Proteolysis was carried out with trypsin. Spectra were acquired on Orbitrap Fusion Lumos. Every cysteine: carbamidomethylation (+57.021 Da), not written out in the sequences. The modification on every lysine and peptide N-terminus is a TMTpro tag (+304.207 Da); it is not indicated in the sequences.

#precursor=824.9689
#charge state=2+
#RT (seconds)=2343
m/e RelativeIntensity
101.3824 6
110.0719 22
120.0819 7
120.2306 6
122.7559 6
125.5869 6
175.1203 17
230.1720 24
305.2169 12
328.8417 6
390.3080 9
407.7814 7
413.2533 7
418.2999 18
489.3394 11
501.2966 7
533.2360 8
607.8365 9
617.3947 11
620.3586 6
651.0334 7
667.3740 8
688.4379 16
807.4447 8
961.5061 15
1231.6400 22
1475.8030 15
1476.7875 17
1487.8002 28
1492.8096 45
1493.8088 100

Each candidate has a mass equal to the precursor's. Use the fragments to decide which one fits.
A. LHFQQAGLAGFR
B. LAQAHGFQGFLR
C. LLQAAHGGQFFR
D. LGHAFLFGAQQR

B - LAQAHGFQGFLR. Ion types: b and y; matched: 4 for A, 9 for B, 3 for C and 3 for D.

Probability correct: 99%
Matched peaks: 110.0719 -> H immonium; 120.0819 -> F immonium; 175.1203 -> y1; 305.2169 -> intact tag; 390.3080 -> a1; 418.2999 -> b1; 489.3394 -> b2; 607.8365 -> b9^2+; 617.3947 -> b3; 620.3586 -> y5; 688.4379 -> b4; 961.5061 -> y8; 1231.6400 -> y11